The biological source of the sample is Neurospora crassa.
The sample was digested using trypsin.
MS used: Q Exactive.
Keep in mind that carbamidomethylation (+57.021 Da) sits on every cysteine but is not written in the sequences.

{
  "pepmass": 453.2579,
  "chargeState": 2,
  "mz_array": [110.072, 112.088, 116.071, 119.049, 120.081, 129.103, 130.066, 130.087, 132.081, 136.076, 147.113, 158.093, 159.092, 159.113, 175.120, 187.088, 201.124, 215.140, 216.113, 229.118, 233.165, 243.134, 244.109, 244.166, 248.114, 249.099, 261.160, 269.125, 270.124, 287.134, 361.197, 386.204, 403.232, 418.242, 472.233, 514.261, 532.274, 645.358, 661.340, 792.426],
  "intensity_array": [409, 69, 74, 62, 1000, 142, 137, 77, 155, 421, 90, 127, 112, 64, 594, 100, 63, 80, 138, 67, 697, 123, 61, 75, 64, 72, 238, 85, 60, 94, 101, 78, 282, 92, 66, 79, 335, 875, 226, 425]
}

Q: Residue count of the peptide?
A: It has 7 residues.

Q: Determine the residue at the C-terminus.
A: That is arginine (R).

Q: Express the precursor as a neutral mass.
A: It comes to 904.501 Da, via (m/z − 1.00728) × 2.

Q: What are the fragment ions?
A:
  175.120 y1
  403.232 y3
  532.274 y4
  645.358 y5
  792.426 y6
  261.160 b2
  158.093 y1-NH3
  287.134 y2-NH3
  386.204 y3-NH3
  514.261 y4-H2O
  233.165 a2
  201.124 int. EV-CO
  215.140 int. LE-CO
  229.118 int. EV
  243.134 int. LE
  112.088 R-NH3 immonium
  120.081 F immonium

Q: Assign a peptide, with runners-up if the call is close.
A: IFLEVER, 0.99

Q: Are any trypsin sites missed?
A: None present.

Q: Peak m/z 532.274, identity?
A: The ion observed at m/z 532.274 is y4. It represents the last 4 residues (EVER), charge 1+.